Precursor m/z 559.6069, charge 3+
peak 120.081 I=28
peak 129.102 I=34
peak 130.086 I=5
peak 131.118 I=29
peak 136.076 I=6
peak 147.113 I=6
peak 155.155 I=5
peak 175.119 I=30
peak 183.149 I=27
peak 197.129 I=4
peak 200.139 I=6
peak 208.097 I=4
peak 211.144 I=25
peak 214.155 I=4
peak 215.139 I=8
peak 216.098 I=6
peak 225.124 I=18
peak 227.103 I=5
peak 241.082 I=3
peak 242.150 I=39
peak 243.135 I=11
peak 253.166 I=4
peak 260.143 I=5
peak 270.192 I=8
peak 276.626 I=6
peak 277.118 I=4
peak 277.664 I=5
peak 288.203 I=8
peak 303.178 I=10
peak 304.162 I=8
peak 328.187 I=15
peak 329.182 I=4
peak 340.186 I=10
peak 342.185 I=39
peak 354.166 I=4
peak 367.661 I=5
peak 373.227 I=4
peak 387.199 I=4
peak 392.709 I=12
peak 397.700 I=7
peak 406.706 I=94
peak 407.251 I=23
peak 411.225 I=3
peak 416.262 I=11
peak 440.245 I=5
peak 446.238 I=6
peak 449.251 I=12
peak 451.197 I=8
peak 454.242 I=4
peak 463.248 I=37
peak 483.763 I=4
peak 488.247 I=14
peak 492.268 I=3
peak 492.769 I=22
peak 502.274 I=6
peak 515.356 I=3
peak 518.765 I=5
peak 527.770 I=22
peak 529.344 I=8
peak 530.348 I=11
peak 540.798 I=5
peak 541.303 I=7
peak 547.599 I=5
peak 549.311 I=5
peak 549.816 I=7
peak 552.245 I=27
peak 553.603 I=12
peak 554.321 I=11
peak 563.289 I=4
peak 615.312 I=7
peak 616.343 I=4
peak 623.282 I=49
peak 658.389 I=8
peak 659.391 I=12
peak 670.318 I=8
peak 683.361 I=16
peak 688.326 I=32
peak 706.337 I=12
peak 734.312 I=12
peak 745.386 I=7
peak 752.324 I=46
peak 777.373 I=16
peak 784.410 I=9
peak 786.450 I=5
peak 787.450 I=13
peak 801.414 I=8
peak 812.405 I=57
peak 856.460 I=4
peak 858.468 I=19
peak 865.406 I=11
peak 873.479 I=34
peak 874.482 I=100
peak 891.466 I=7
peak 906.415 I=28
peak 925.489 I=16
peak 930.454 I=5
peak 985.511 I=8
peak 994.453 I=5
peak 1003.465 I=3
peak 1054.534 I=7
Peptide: LRHFEELEATM[Oxidation]ER, probability 99%
Molecular formula: C71H113N21O24S; Calculated monoisotopic mass: 1675.7988 Da; Matched intensity: 51%; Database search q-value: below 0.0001; Protein: Brahma associated protein 155 kDa (mor, Q9VF03); Residues: 991-1003; Neutral mass: 1675.799 Da; Residues whose order the peaks leave open: L1-R2
Peak assignments: 175.119 is y1 +R | 304.162 is y2 +E | 451.197 is y3 +M[Oxidation] | 552.245 is y4 +T | 276.626 is y4++ | 623.282 is y5 +A | 752.324 is y6 +E | 865.406 is y7 +L | 994.453 is y8 +E | 270.192 is b2 +LR | 407.251 is b3 +H | 554.321 is b4 +F | 277.664 is b4++ | 683.361 is b5 +E | 342.185 is b5++ | 812.405 is b6 +E | 406.706 is b6++ | 925.489 is b7 +L | 463.248 is b7++ | 1054.534 is b8 +E | 527.770 is b8++ | 563.289 is b9++ +A | 387.199 is y3-CH4SO | 488.247 is y4-CH4SO | 688.326 is y6-CH4SO | 734.312 is y6-H2O | 367.661 is y6-H2O++ | 801.414 is y7-CH4SO | 930.454 is y8-CH4SO | 253.166 is b2-NH3 | 397.700 is b6-H2O++ | 454.242 is b7-H2O++ | 518.765 is b8-H2O++ | 784.410 is a6 | 553.603 is prec-H2O+++ | 215.139 is internal-EL-CO | 225.124 is internal-EL-H2O | 243.135 is internal-EL | 277.118 is internal-FE | 120.081 is imm(F)

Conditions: Origin (species): Drosophila melanogaster. Sample details: strain: S2R+; material: cells; genotype: control knockdown (lacZ dsRNA). The proteins had been digested by trypsin. Precursors were fragmented using HCD; instrument: Q Exactive Plus.